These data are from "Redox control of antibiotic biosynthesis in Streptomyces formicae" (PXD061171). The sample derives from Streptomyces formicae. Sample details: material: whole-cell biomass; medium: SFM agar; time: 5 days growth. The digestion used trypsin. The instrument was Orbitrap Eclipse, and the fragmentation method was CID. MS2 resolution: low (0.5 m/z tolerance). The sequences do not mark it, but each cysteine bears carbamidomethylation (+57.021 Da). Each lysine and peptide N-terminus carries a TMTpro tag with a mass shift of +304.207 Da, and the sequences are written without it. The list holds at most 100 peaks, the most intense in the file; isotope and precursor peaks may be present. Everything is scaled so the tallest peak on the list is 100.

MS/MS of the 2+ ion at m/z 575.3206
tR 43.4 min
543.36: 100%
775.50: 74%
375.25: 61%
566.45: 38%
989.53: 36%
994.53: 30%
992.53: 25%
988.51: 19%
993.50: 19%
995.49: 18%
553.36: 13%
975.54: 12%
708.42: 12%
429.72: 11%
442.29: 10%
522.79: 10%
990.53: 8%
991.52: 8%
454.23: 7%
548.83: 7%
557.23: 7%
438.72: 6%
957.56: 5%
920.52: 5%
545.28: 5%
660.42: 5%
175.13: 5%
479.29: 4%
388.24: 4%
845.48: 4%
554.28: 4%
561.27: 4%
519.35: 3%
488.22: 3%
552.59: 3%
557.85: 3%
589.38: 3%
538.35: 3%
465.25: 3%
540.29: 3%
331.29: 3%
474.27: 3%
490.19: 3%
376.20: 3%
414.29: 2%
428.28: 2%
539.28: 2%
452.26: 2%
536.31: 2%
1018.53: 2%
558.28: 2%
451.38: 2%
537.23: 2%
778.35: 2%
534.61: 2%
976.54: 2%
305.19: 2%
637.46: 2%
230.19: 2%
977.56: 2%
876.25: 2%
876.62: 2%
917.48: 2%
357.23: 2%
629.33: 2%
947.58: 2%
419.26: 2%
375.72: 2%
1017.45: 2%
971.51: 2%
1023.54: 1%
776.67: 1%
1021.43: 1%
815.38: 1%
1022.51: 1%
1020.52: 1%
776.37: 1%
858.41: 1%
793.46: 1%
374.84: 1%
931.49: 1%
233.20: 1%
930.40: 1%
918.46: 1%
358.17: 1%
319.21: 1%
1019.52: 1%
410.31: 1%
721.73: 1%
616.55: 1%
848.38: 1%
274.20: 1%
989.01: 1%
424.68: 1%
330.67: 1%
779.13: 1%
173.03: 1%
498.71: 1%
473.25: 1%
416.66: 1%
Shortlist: {"HFADTVR": "firm, 99%"}
Modifications: only the fixed ones
Elemental formula: C45[13C]7H81N13[15N]2O14
Calculated mass: 1148.6263 Da
Precursor mass error: +0.3 ppm
Matched intensity: 35%
Organism: Streptomyces formicae
Observed mass: 1148.627 Da
Labelled peaks: 175.13 y_1, 375.25 y_3, 414.29 a_1, 429.72 b_5-H2O 2+, 442.29 b_1, 490.19 y_4, 566.45 precursor-H2O 2+, 589.38 b_2, 660.42 b_3, 708.42 y_6, 775.50 b_4, 776.37 b_4 isotope, 957.56 b_6-H2O, 975.54 b_6, 976.54 b_6 isotope